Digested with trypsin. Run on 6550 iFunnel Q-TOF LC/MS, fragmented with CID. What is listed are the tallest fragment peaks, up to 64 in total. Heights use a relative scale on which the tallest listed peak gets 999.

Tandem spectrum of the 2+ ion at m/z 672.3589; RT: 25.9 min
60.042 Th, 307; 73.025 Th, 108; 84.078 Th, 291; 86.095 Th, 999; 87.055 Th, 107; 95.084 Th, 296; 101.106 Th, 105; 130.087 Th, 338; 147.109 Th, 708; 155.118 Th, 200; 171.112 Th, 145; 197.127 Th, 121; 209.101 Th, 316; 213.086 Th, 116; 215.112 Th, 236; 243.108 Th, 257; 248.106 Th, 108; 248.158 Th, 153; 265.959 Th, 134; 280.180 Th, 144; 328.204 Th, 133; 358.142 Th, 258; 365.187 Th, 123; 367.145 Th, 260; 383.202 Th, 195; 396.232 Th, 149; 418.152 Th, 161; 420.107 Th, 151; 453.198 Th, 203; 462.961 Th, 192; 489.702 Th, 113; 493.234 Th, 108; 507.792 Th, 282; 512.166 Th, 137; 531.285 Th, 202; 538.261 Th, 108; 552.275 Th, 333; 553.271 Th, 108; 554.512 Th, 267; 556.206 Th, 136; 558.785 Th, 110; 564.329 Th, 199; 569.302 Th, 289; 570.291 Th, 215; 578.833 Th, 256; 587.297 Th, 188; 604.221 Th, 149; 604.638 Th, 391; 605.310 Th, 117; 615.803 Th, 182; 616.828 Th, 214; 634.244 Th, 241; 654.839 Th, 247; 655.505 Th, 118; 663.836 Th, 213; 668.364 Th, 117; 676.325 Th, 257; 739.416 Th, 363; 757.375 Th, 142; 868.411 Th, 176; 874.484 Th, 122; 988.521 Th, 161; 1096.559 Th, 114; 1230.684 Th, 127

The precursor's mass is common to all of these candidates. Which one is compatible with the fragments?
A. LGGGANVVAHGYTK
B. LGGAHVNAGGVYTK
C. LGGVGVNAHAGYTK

Selected: A, LGGGANVVAHGYTK. Matched b and y ions by option: 11 for A, 5 for B and 6 for C.

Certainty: confident, 99%
Assigned peaks: 248.16 (y2), 605.31 (y5), 874.48 (y8), 988.52 (y9), 558.79 (y11 2+), 587.30 (y12 2+), 171.11 (b2), 569.30 (b7), 668.36 (b8), 739.42 (b9), 1096.56 (b12), 130.09 (y1-NH3), 552.28 (b7-NH3), 663.84 (precursor-NH3 2+), 243.11 (GAN internal), 86.10 (immonium L/I), 87.06 (immonium N), 101.11 (immonium K)